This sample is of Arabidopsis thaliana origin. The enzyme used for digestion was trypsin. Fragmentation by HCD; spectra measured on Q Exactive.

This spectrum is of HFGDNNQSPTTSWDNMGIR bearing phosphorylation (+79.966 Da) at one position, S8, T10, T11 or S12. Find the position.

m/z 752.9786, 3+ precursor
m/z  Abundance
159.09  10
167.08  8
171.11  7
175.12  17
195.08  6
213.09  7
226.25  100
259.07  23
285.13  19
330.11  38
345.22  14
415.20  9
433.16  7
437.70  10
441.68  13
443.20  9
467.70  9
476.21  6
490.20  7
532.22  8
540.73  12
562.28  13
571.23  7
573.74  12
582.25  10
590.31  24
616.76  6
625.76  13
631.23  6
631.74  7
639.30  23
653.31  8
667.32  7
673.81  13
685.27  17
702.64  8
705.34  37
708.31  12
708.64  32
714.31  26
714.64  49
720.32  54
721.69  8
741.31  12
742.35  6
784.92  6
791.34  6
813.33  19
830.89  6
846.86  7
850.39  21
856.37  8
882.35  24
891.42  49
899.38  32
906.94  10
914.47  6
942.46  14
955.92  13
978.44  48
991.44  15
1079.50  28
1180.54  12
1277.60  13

The modified site is S8, giving HFGDNNQS[+79.9663]PTTSWDNMGIR. For y11²⁺ at 639.30, y10 at 1180.54 and y11 at 1277.60, S8 gives a match and placement on T10 gives none. Ion(s) y11²⁺ at 639.30, y9 at 1079.50 and y11 at 1277.60: match for S8, no match for T11. The assignment to S8 agrees with y11²⁺ at 639.30, y8 at 978.44 and y9 at 1079.50, while the assignment to S12 does not.

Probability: 99%
Assignments: 159.09 -> Imm-W; 171.11 -> GI internal; 175.12 -> y1; 285.13 -> b2; 345.22 -> y3; 437.70 -> y7-NH3²⁺; 441.68 -> b8-H3PO4²⁺; 490.20 -> b9-H3PO4²⁺; 540.73 -> b10-H3PO4²⁺; 571.23 -> b5; 590.31 -> y5; 631.23 -> b11-H2O²⁺; 631.74 -> b11-H2O²⁺ iso1; 639.30 -> y11²⁺; 673.81 -> y12-H3PO4²⁺; 685.27 -> b6; 705.34 -> y6; 720.32 -> precursor-H3PO4³⁺; 813.33 -> b7; 882.35 -> b8-H3PO4; 891.42 -> y7; 978.44 -> y8; 1079.50 -> y9; 1180.54 -> y10; 1277.60 -> y11